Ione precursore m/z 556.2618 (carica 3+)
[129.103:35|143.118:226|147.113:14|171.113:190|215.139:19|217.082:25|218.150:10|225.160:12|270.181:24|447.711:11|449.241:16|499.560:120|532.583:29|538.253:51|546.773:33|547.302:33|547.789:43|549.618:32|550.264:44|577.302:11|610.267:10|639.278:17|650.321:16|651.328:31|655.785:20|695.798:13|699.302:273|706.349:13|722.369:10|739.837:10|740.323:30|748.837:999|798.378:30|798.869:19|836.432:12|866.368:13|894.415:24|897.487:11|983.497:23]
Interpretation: AVVSRQC[Carbamidomethyl]C[Carbamidomethyl]EEVMAK
Match confidence: 99%
Mods: carbamidomethylation on C7 and carbamidomethylation on C8; Calculated mass: 1665.7637 Da; Share of listed intensity explained: 82%; Bonds covered: 10 of 13; Measured neutral mass: 1665.764 Da; Order not shown by the fragments: R5-C7, V11-M12
Labelled peaks: 147.113 [y1] | 218.150 [y2] | 577.302 [y5] | 706.349 [y6] | 866.368 [y7] | 655.785 [y10^2] | 699.302 [y11^2] | 748.837 [y12^2] | 499.560 [y12^3] | 798.378 [y13^2] | 532.583 [y13^3] | 171.113 [b2] | 270.181 [b3] | 610.267 [b10^2] | 129.103 [y1-H2O] | 739.837 [y12-H2O^2] | 740.323 [y12-NH3^2] | 143.118 [a2] | 550.264 [prec-H2O^3]

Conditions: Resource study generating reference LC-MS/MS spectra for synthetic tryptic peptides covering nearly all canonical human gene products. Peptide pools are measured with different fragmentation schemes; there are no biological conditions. Method used for fragmentation: HCD. The peptides are synthetic standards.